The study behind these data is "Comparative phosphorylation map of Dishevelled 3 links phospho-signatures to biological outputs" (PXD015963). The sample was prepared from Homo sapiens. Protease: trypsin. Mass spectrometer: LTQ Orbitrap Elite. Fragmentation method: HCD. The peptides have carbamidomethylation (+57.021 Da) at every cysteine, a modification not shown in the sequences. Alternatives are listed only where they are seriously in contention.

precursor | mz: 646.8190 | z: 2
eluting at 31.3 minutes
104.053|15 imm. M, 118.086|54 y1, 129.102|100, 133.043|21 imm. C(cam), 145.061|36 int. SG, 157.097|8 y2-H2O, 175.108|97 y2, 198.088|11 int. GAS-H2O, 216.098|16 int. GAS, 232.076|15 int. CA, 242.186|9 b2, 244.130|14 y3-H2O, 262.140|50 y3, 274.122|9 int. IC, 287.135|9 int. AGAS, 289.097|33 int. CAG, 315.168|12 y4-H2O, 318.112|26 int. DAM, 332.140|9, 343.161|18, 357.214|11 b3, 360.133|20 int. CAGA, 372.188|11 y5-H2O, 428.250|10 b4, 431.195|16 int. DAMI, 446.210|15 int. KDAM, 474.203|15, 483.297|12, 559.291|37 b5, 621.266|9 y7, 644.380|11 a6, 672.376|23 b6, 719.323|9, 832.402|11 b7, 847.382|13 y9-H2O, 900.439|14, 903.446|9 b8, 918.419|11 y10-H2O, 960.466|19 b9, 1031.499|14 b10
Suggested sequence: IKDAMICAGASGV, secure
Modifications: only the fixed ones | Monoisotopic mass: 1291.6264 Da | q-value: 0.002 | Taxon: Bos taurus | Termini: one end was not made by the enzyme | Residues the ladder does not order: I1-K2